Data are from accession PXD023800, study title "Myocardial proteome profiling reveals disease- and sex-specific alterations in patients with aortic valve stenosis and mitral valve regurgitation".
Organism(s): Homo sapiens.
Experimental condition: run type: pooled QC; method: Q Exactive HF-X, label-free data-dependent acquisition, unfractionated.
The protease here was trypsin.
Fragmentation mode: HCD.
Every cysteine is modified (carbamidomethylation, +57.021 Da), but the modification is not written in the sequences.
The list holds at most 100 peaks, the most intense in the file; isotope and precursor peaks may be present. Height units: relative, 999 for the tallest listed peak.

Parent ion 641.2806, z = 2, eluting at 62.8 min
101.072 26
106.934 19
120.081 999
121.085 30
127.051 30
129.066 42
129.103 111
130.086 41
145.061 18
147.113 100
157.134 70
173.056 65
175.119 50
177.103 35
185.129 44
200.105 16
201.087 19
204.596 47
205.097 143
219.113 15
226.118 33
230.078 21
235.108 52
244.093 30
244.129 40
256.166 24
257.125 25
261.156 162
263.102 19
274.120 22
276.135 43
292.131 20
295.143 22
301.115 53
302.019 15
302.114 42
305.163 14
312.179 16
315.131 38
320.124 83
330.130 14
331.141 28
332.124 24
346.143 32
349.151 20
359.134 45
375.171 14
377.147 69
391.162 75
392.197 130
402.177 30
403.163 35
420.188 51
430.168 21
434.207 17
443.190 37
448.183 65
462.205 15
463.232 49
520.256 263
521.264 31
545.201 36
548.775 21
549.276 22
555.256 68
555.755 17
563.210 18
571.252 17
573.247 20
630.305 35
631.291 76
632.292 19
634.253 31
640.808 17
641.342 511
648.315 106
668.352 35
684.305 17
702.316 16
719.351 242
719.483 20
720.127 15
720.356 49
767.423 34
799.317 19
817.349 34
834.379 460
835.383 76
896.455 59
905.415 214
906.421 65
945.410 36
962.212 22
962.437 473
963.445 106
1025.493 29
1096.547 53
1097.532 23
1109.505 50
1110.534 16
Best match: GDFGADAQGAMNK (prob. 99%)
Molecular formula: C52H80N16O20S
Calculated monoisotopic mass: 1280.5456 Da
Precursor error: +0.9 ppm
Matched intensity: 75%
Bond coverage: 11 of 12
Protein: Myoglobin (MB, P02144)
Protein's organism: Homo sapiens
Precursor neutral mass: 1280.547 Da
Peptide ends: one end was not made by the enzyme
Residues the ladder does not order: G1-D2
Fragment matches:
* 101.072 = imm Q
* 120.081 = imm F
* 121.085 = imm F iso1
* 129.066 = internal-GA
* 129.103 = y1-18
* 130.086 = y1-17
* 145.061 = a2
* 147.113 = y1
* 173.056 = b2
* 177.103 = internal-FG-28
* 205.097 = internal-FG
* 235.108 = internal-DF-28
* 244.093 = internal-GAD
* 244.129 = y2-17
* 257.125 = internal-AQG
* 261.156 = y2
* 263.102 = internal-DF
* 276.135 = internal-FGA
* 292.131 = a3
* 302.114 = b3-18
* 315.131 = internal-DAQ
* 320.124 = b3
* 349.151 = a4
* 359.134 = b4-18
* 375.171 = y3-17
* 377.147 = b4
* 391.162 = internal-DFGA
* 392.197 = y3
* 420.188 = a5
* 430.168 = b5-18
* 448.183 = b5
* 463.232 = y4
* 520.256 = y5
* 521.264 = y5 iso1
* 545.201 = b6-18
* 555.256 = y11^2+
* 555.755 = y11^2+ iso1
* 563.210 = b6
* 631.291 = y6-17
* 632.292 = y6-17 iso1
* 634.253 = b7
* 648.315 = y6
* 719.351 = y7
* 720.356 = y7 iso1
* 817.349 = y8-17
* 834.379 = y8
* 835.383 = y8 iso1
* 905.415 = y9
* 906.421 = y9 iso1
* 945.410 = y10-17
* 962.437 = y10
* 963.445 = y10 iso1
* 1109.505 = y11